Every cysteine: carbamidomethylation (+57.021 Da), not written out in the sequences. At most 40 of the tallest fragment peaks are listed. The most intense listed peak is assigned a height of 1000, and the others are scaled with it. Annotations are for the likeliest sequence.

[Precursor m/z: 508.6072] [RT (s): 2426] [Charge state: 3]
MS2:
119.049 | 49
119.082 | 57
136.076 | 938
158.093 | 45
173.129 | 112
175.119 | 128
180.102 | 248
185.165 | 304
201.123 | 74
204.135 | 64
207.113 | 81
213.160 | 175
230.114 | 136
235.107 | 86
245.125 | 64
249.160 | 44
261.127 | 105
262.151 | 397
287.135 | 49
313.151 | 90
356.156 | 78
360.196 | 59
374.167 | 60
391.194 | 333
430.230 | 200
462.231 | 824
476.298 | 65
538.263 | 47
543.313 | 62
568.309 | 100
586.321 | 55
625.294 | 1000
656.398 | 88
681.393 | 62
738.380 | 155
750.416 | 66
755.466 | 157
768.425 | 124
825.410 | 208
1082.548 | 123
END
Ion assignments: 136.076 (immonium Y), 158.093 (y1-NH3), 173.129 (internal VT-CO), 175.119 (y1), 185.165 (a2), 201.123 (internal VT), 207.113 (internal YA-CO), 213.160 (b2), 230.114 (internal TQ), 235.107 (internal YA), 245.125 (y2-NH3), 262.151 (y2), 287.135 (internal TQG), 313.151 (y5++), 374.167 (y3-NH3), 391.194 (y3), 462.231 (y4), 568.309 (b6-H2O), 586.321 (b6), 625.294 (y5), 681.393 (b7-H2O), 738.380 (y6), 768.425 (b8-H2O), 825.410 (y7), 1082.548 (y10)
Rank 1: LVTQGSLSLYAESR (very strong)
Modifications: none
Chemical formula: C66H110N18O23
Calculated mass: 1522.7991 Da
Precursor error: +0.4 ppm
Matched intensity: 80%
Backbone bonds with an ion: 10 of 13
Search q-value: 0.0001
Organism: Synechocystis sp.
Order not fixed by the main ion series: L1-V2, T3-Q4, G5-S6

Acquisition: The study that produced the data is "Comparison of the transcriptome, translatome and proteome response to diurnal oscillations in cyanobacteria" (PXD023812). Sample from Synechocystis sp. PCC 6803 substr. GT-I. Sample details: strain: PCC 6803 substrain GT-I; material: cells; medium: BG-11; setting: turbidostat photobioreactor, artificial day-night light regime, 7% CO2. The proteins were cleaved with trypsin. MS instrument: Q Exactive HF | fragmentation: HCD.